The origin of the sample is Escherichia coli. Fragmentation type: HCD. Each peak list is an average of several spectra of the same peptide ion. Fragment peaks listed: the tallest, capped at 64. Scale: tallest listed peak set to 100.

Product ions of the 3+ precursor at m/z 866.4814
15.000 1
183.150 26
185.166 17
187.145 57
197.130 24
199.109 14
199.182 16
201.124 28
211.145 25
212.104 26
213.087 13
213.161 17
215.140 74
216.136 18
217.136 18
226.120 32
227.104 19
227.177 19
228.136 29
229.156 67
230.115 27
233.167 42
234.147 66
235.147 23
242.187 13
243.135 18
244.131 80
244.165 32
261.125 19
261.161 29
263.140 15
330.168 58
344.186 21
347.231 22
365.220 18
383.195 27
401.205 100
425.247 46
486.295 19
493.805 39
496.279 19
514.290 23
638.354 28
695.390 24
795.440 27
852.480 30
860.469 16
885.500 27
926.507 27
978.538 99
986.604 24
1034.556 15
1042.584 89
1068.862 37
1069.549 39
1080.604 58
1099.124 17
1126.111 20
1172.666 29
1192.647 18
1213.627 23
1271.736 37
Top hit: TLDAIKGEGWAAIVADLRGEALLSK 0.99
Chemical formula: C116H193N31O36; Residues the ladder does not order: T1-L2, G7-A12, A15-D16, L17-L22, S24-K25
Ion assignments: 234.147 (y2), 347.231 (y3), 986.604 (y9), 493.805 (y9^2+), 1172.666 (y11), 1271.736 (y12), 978.538 (y19^2+), 1042.584 (y20^2+), 1099.124 (y21^2+), 215.140 (b2), 330.168 (b3), 401.205 (b4), 514.290 (b5), 1213.627 (b12), 1126.111 (b22^2+), 216.136 (y2-18), 197.130 (b2-18), 383.195 (b4-18), 496.279 (b5-18), 187.145 (a2), 486.295 (a5), 185.166 (int IV-28), 199.182 (int LL-28), 201.124 (int LS), 213.161 (int IV), 227.177 (int LL), 242.187 (int IK), 235.147 (y2 13C)